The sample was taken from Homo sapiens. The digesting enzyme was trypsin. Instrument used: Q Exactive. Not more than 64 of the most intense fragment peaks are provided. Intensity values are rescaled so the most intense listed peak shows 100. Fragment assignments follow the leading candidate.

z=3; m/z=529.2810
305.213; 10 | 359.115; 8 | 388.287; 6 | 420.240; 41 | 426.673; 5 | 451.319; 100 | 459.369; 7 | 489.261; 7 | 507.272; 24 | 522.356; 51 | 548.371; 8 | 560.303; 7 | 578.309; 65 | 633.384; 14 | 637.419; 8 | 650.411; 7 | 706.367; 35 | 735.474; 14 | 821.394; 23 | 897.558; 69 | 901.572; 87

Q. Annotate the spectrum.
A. [(305.213, "cleaved tag"), (420.240, "b1"), (451.319, "y1"), (489.261, "b2-H2O"), (507.272, "b2"), (522.356, "y2"), (560.303, "b3-H2O"), (578.309, "b3"), (633.384, "y3-NH3"), (650.411, "y3"), (706.367, "b4"), (821.394, "b5")]

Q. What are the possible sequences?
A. [+304.2071]-DSAQDDQAK[+304.2071]
Posterior probability: 0.99

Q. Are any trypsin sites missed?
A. No site was missed.

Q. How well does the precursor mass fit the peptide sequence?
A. The calculated value is m/z 529.2820, and the resulting error is -1.8 ppm.

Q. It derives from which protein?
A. Protein flightless-1 homolog (FLII, Q13045), residues 435 to 443.